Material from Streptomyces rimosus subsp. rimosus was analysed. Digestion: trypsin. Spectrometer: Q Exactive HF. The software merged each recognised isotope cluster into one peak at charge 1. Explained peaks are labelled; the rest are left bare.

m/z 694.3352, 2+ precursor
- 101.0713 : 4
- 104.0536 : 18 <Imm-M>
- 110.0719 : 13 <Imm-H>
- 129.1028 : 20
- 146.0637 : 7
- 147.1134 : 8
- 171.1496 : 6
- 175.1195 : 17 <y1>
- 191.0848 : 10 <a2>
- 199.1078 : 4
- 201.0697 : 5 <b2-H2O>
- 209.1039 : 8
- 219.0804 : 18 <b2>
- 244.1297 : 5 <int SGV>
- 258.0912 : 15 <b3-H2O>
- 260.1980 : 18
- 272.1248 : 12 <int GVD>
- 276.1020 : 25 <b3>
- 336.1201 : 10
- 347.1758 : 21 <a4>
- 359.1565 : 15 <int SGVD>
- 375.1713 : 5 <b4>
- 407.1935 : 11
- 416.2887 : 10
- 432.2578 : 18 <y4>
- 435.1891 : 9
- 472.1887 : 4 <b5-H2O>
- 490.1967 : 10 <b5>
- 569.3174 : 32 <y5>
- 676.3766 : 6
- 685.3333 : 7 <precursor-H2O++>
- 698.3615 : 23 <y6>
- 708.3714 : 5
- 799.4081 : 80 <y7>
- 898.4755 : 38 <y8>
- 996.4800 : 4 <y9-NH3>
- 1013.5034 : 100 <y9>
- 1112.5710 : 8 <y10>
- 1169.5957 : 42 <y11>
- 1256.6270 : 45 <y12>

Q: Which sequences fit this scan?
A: MSGVDVTEHGTVR
Probability correct: 99%

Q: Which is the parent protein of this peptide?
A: Potassium-transporting ATPase ATP-binding subunit (kdpB1, A0ABY3YXL4), residues 396 to 408.

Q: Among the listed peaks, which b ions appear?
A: b2, b3, b4 and b5.